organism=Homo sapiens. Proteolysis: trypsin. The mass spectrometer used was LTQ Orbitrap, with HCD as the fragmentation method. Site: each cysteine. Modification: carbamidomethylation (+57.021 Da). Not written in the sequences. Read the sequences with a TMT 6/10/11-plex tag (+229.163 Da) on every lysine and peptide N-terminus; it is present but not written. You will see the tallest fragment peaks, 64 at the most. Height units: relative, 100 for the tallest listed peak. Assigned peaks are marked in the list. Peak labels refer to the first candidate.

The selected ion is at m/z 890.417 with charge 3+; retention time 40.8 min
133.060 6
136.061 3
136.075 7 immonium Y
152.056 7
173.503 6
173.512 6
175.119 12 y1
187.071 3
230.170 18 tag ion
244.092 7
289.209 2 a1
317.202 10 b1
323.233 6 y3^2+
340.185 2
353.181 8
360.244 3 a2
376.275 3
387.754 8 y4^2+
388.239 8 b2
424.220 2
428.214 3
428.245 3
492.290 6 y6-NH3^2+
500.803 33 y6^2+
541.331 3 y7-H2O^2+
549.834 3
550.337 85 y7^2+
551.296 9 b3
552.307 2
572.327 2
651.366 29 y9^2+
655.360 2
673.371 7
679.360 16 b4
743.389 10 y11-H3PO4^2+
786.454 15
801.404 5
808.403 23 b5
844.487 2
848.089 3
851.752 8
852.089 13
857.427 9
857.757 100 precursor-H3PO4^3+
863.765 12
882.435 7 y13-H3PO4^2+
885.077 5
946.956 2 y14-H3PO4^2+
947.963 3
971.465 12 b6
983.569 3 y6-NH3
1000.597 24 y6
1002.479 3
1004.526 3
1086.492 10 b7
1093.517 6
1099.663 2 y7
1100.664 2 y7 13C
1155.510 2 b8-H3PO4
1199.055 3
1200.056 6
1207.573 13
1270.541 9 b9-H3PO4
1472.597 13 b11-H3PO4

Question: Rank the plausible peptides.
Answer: SAYQEYDS[+79.9663]DSDVPEELKR
ID confidence: 95%

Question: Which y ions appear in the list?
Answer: y1, y3, y4, y6, y7 and y9.

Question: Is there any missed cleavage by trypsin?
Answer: The number of missed sites is 1: after K17.